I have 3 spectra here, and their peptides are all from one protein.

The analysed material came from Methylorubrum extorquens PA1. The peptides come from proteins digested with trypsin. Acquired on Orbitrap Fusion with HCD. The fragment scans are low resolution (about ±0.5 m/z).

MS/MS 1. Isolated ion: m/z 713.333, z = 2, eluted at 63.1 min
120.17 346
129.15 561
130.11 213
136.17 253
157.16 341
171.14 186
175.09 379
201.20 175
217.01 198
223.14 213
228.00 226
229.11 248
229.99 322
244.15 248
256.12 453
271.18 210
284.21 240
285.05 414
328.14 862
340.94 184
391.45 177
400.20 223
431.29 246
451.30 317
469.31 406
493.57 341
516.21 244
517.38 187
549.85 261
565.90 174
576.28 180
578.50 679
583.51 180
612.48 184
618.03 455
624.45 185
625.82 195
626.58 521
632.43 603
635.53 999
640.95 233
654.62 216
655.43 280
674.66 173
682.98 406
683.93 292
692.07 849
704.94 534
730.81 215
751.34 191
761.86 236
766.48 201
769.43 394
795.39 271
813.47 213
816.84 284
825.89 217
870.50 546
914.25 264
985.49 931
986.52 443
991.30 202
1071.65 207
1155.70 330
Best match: (carb)-INGLDTHYMYR
Certainty: 90%
Annotated peaks:
120.17 346 ?
129.15 561 a1+
130.11 213 ?
136.17 253 Imm-Y
157.16 341 b1+
171.14 186 ?
175.09 379 y1+
201.20 175 ?
217.01 198 ?
223.14 213 ?
228.00 226 ?
229.11 248 ?
229.99 322 ?
244.15 248 ?
256.12 453 ?
271.18 210 b2+
284.21 240 ?
285.05 414 ?
328.14 862 b3+
340.94 184 ?
391.45 177 ?
400.20 223 ?
431.29 246 ?
451.30 317 y3-H2O+
469.31 406 y3+
493.57 341 y7++
516.21 244 ?
517.38 187 ?
549.85 261 y8++
565.90 174 ?
576.28 180 ?
578.50 679 y9++
583.51 180 ?
612.48 184 ?
618.03 455 ?
624.45 185 ?
625.82 195 ?
626.58 521 b10++ or y10-H2O++
632.43 603 y4+
635.53 999 y10++
640.95 233 ?
654.62 216 ?
655.43 280 ?
674.66 173 ?
682.98 406 ?
683.93 292 ?
692.07 849 ?
704.94 534 ?
730.81 215 ?
751.34 191 ?
761.86 236 ?
766.48 201 a7+
769.43 394 y5+
795.39 271 ?
813.47 213 ?
816.84 284 ?
825.89 217 ?
870.50 546 y6+
914.25 264 ?
985.49 931 y7+
986.52 443 y7+ M+1
991.30 202 ?
1071.65 207 ?
1155.70 330 y9+

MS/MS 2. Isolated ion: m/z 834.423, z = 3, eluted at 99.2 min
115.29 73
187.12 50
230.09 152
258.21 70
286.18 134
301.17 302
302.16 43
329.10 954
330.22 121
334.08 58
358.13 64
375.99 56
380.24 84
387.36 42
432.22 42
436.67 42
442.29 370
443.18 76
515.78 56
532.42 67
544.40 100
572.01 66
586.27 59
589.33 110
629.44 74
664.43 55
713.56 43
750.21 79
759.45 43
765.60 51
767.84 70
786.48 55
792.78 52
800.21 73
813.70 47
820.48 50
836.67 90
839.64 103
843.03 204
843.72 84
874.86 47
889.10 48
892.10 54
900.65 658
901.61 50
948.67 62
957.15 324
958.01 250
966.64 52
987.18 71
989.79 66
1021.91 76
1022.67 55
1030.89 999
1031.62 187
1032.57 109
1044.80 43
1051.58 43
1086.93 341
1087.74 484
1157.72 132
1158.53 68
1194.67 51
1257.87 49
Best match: (carb)-ADVIFLDLEDAVAPDDKEQARK
Certainty: 85%
Annotated peaks:
115.29 73 ?
187.12 50 ?
230.09 152 b2+
258.21 70 ?
286.18 134 y2-NH3+
301.17 302 a3+
302.16 43 ?
329.10 954 b3+
330.22 121 ?
334.08 58 ?
358.13 64 ?
375.99 56 ?
380.24 84 y6++
387.36 42 ?
432.22 42 ?
436.67 42 ?
442.29 370 b4+
443.18 76 b4+ M+1
515.78 56 ?
532.42 67 ?
544.40 100 ?
572.01 66 ?
586.27 59 ?
589.33 110 b5+
629.44 74 ?
664.43 55 ?
713.56 43 ?
750.21 79 ?
759.45 43 y6+
765.60 51 ?
767.84 70 ?
786.48 55 y14++
792.78 52 ?
800.21 73 ?
813.70 47 ?
820.48 50 ?
836.67 90 ?
839.64 103 ?
843.03 204 y15++
843.72 84 ?
874.86 47 ?
889.10 48 ?
892.10 54 ?
900.65 658 y16++
901.61 50 ?
948.67 62 ?
957.15 324 y17++
958.01 250 ?
966.64 52 ?
987.18 71 ?
989.79 66 ?
1021.91 76 ?
1022.67 55 ?
1030.89 999 y18++
1031.62 187 a9+
1032.57 109 ?
1044.80 43 ?
1051.58 43 ?
1086.93 341 y19++ or y9+
1087.74 484 ?
1157.72 132 y10+
1158.53 68 y10+ M+1
1194.67 51 ?
1257.87 49 ?

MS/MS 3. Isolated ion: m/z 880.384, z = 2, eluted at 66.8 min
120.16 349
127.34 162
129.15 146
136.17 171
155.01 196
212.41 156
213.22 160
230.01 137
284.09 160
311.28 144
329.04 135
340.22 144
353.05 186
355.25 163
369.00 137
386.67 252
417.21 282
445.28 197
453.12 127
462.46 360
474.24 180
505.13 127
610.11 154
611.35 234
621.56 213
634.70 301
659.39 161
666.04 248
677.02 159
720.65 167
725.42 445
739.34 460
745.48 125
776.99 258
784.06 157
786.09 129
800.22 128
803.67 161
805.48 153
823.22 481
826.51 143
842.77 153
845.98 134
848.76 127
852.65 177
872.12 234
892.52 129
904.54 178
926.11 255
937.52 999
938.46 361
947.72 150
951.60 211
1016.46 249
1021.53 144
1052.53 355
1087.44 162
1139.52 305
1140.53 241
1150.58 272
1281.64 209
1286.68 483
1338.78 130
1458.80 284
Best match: GPFGDFSDPDGYTSAAR
Certainty: 99%
Annotated peaks:
120.16 349 Imm-F
127.34 162 ?
129.15 146 ?
136.17 171 Imm-Y
155.01 196 b2+
212.41 156 ?
213.22 160 ?
230.01 137 ?
284.09 160 ?
311.28 144 ?
329.04 135 ?
340.22 144 ?
353.05 186 ?
355.25 163 ?
369.00 137 ?
386.67 252 ?
417.21 282 ?
445.28 197 ?
453.12 127 ?
462.46 360 ?
474.24 180 b5+
505.13 127 ?
610.11 154 ?
611.35 234 ?
621.56 213 ?
634.70 301 ?
659.39 161 ?
666.04 248 ?
677.02 159 ?
720.65 167 ?
725.42 445 y7+
739.34 460 ?
745.48 125 ?
776.99 258 ?
784.06 157 ?
786.09 129 ?
800.22 128 ?
803.67 161 y15++
805.48 153 b8-H2O+
823.22 481 b8+
826.51 143 ?
842.77 153 ?
845.98 134 ?
848.76 127 ?
852.65 177 ?
872.12 234 ?
892.52 129 ?
904.54 178 ?
926.11 255 ?
937.52 999 y9+
938.46 361 y9+ M+1
947.72 150 ?
951.60 211 ?
1016.46 249 ?
1021.53 144 ?
1052.53 355 y10+
1087.44 162 ?
1139.52 305 y11+
1140.53 241 y11+ M+1
1150.58 272 ?
1281.64 209 ?
1286.68 483 y12+
1338.78 130 ?
1458.80 284 y14+

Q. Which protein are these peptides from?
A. CoA ester lyase (mclA, P71503).

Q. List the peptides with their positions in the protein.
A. ADVIFLDLEDAVAPDDKEQARK (36-57), INGLDTHYMYR (77-87), GPFGDFSDPDGYTSAAR (227-243).

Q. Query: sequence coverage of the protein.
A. covered=50; length=324 residues; coverage=15%